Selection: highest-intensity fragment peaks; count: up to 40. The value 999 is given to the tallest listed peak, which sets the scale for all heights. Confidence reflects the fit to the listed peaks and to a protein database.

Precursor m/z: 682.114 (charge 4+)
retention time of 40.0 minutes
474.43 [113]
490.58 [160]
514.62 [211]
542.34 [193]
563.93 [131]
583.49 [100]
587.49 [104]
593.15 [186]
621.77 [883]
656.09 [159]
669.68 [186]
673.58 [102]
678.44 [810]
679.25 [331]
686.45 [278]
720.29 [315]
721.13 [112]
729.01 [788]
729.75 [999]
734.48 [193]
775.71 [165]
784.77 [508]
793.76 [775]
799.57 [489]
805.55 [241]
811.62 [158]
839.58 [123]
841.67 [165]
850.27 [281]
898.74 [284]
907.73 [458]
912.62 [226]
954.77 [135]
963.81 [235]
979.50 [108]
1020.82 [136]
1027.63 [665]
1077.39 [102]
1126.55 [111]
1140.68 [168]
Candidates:
#1 TDLDKLIIDLETNGTINPEDAIRR: 0.90
Modified residues: none; Calculated monoisotopic mass: 2724.4294 Da; Explained intensity: 47%; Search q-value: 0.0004; Observed mass: 2724.427 Da; Residues the ladder does not order: T1-K5, N13-T15, I16-R24
Assignments:
| m/z | ion |
|---|---|
| 542.34 | y9++ |
| 678.44 | y12++ |
| 729.01 | y13++ |
| 793.76 | y14++ |
| 850.27 | y15++ |
| 907.73 | y16++ |
| 1020.82 | y18++ |
| 1077.39 | y19++ |
| 686.45 | b6 |
| 912.62 | b8 |
| 1027.63 | b9 |
| 514.62 | b9++ |
| 1140.68 | b10 |
| 799.57 | b7 or y21+++ |

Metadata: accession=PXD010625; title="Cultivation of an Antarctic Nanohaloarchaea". Sample conditions: run type: fraction series; organism: Candidatus Nanohaloarchaeum antarcticus with Halorubrum lacusprofundi (enrichment co-culture); material: cells (whole cell protein extract); extract: SDS-PAGE gel slice, in-gel trypsin digest; fraction: gel slice below 52 kDa. Proteolytic enzyme: trypsin. Instrument for these spectra: Orbitrap Fusion Lumos. Fragment m/z values are accurate only to about 0.5.